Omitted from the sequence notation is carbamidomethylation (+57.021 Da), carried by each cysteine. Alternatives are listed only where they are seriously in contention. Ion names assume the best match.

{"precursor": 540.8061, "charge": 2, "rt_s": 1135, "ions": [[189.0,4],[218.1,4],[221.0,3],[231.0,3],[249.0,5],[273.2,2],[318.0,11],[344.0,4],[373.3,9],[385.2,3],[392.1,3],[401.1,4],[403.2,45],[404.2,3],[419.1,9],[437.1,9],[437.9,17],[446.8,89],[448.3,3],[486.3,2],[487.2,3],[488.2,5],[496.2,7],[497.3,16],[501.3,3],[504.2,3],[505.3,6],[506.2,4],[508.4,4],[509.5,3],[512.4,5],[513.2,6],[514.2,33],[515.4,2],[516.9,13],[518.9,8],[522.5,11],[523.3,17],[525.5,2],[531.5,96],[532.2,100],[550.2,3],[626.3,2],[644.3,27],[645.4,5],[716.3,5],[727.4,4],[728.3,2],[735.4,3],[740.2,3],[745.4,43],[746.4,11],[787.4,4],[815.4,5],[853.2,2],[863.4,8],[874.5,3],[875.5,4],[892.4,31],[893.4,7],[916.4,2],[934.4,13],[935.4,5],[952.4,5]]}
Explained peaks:
- 218.1: y2
- 403.2: y4
- 644.3: y6
- 745.4: y7
- 373.3: y7(2+)
- 892.4: y8
- 446.8: y8(2+)
- 497.3: y9(2+)
- 189.0: b2
- 437.1: b4
- 550.2: b5
- 735.4: b7
- 863.4: b8
- 934.4: b9
- 385.2: y4-H2O
- 514.2: y5-NH3
- 626.3: y6-H2O
- 727.4: y7-H2O
- 874.5: y8-H2O
- 875.5: y8-NH3
- 437.9: y8-H2O(2+)
- 318.0: b3-H2O
- 419.1: b4-H2O
- 916.4: b9-H2O
- 531.5: precursor-H2O(2+)
- 404.2: y4 isotope
- 515.4: y5-NH3 isotope
- 645.4: y6 isotope
- 746.4: y7 isotope
- 893.4: y8 isotope
- 935.4: b9 isotope
Best match: STFTLKGQAK
Estimated confidence: 0.99
Alternative assignments: -
PTMs: none
Precursor mass error: +0.1 ppm
Matched intensity: 67%
Bond coverage: 9 of 9
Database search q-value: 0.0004
Order not shown by the fragments: none

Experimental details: Sample conditions: run type: standard; material: synthetic tryptic peptide pool. Tandem mass spectra were obtained on Orbitrap Fusion ETD by means of CID fragmentation. Fragment tolerance: 0.5 m/z. These are synthetic peptides, not a digest.